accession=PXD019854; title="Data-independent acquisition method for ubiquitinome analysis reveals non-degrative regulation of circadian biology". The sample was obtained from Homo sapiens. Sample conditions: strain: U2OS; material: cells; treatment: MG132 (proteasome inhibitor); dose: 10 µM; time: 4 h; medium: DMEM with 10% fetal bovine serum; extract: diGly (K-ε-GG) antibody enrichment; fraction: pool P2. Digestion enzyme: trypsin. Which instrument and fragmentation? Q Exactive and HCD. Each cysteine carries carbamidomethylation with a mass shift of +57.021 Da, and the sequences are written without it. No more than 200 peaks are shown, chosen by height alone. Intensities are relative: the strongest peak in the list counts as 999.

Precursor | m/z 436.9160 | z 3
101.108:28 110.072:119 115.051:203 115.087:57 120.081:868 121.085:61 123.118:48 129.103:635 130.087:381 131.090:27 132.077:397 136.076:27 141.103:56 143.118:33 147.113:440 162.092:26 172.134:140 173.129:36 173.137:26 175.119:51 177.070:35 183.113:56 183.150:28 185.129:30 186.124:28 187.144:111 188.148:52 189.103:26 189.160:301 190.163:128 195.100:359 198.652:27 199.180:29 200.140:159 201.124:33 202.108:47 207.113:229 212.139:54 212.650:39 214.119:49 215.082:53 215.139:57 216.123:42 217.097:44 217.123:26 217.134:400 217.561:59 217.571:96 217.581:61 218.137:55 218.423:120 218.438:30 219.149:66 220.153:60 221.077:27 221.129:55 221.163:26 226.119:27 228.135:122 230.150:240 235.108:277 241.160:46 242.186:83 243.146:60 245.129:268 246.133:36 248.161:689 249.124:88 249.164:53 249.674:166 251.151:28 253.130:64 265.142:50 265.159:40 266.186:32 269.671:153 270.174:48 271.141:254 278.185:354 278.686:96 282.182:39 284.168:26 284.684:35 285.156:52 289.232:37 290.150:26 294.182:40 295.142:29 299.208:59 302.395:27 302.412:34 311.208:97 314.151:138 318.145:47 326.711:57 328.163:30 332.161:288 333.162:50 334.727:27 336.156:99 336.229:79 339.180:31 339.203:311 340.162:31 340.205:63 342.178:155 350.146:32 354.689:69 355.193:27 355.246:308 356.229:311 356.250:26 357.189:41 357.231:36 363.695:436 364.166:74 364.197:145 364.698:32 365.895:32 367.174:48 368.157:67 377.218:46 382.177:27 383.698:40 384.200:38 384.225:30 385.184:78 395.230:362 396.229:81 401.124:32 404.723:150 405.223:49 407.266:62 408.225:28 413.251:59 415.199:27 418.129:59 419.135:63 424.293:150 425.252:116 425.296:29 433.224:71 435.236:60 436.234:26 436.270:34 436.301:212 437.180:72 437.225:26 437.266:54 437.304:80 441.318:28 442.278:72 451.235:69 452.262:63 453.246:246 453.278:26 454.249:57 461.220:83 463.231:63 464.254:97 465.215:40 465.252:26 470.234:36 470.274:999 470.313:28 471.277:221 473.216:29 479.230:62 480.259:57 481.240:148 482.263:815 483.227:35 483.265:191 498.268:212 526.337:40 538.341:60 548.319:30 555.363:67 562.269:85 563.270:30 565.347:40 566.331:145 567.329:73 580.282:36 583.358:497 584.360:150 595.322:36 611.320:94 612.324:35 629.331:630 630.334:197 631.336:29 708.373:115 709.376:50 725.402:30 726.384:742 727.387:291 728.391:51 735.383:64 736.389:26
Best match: LK(+114.04)NLPFSFTK 99%
Modified residues: a diglycine remnant of ubiquitin on K2 | Monoisotopic mass: 1307.7238 Da | Explained intensity: 60% | Bond coverage: 8 of 9 | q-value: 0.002 | Neutral mass: 1307.726 Da | Residues the ladder does not order: L1-K2
Assigned peaks:
m/z 101.108: imm(K)
m/z 120.081: imm(F)
m/z 121.085: imm(F)+i
m/z 129.103: y1-H2O
m/z 130.087: y1-NH3
m/z 131.090: y1-NH3+i
m/z 147.113: y1
m/z 200.140: int(NL-CO)
m/z 207.113: int(FS-CO)
m/z 217.097: int(FS-H2O)
m/z 217.134: int(PF-CO)
m/z 221.129: int(FT-CO)
m/z 228.135: int(NL)
m/z 230.150: y2-H2O
m/z 235.108: int(FS)
m/z 245.129: int(PF)
m/z 246.133: int(PF)+i
m/z 248.161: y2
m/z 249.124: int(FT)
m/z 249.164: y2+i
m/z 314.151: int(PFS-H2O)
m/z 318.145: int(SFT-H2O)
m/z 332.161: int(PFS)
m/z 333.162: int(PFS)+i
m/z 336.156: int(SFT)
m/z 339.203: b2-NH3
m/z 340.205: b2-NH3+i
m/z 354.689: y6-H2O^2
m/z 355.193: y6-H2O^2+i
m/z 356.229: b2
m/z 357.189: int(K(+114.04)N)
m/z 357.231: b2+i
m/z 363.695: y6^2
m/z 364.166: int(FSF-H2O)
m/z 364.197: y6^2+i
m/z 364.698: y6^2+2i
m/z 377.218: y3-H2O
m/z 382.177: int(FSF)
m/z 395.230: y3
m/z 442.278: a3
m/z 452.262: b3-H2O
m/z 453.246: b3-NH3
m/z 454.249: b3-NH3+i
m/z 464.254: y4-H2O
m/z 470.274: b3
m/z 471.277: b3+i
m/z 479.230: int(PFSF)
m/z 482.263: y4
m/z 483.227: int(FSFT)
m/z 483.265: y4+i
m/z 555.363: a4
m/z 565.347: b4-H2O
m/z 566.331: b4-NH3
m/z 567.329: int(K(+114.04)NLP)
m/z 580.282: int(PFSFT)
m/z 583.358: b4
m/z 584.360: b4+i
m/z 611.320: y5-H2O
m/z 612.324: y5-H2O+i
m/z 629.331: y5
m/z 630.334: y5+i
m/z 631.336: y5+2i
m/z 708.373: y6-H2O
m/z 709.376: y6-H2O+i
m/z 726.384: y6
m/z 727.387: y6+i
m/z 728.391: y6+2i